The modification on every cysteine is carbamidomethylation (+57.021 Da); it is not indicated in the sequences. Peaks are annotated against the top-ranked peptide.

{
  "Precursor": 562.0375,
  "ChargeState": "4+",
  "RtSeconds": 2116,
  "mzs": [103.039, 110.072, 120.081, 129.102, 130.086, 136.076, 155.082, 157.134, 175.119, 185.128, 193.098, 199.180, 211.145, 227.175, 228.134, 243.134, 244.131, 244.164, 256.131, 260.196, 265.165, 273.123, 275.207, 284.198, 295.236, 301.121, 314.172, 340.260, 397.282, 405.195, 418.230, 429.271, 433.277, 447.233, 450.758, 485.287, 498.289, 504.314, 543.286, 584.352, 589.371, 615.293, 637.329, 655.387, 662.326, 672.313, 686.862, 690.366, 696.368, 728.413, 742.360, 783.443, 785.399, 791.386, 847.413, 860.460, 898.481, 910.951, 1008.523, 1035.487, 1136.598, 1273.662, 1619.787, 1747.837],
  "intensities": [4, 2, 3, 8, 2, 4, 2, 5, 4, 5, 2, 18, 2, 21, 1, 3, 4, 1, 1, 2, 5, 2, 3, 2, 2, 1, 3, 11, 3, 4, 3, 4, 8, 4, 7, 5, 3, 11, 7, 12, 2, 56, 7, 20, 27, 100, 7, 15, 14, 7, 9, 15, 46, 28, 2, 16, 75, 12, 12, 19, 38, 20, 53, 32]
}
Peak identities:
275.207: y2 +KK
433.277: y4 +SA
504.314: y5 +A
1136.598: y10
1273.662: y11 +H
637.329: y11 2+
686.862: y12 2+ +V
1619.787: y14 +SC
1747.837: y16 +GA
185.128: b2 +AL
498.289: b5 +IEA
129.102: y1-H2O
130.086: y1-NH3
157.134: a2
314.172: internal IEA
110.072: imm H
120.081: imm F
Proposed peptides:
1. ALIEAGASCVHFEDQLASAKK	90%
PTMs: only the fixed ones
Precursor mass error: +0.0 ppm
Matched intensity: 26%
Cleavages seen: 9 of 20
Likely also present: IILIGPPGCGK (2+), giving b2 227.175, b3 340.260, y6 615.293, y7 672.313, y8 785.399, y9 898.481

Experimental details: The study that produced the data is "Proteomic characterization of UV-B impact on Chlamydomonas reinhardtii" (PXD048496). organism=Chlamydomonas reinhardtii. Sample details: material: cells, membrane-enriched pellet; treatment: UV-B; time: 16 h; medium: High Salt Medium. Digestion: trypsin. These spectra were measured on Q Exactive HF.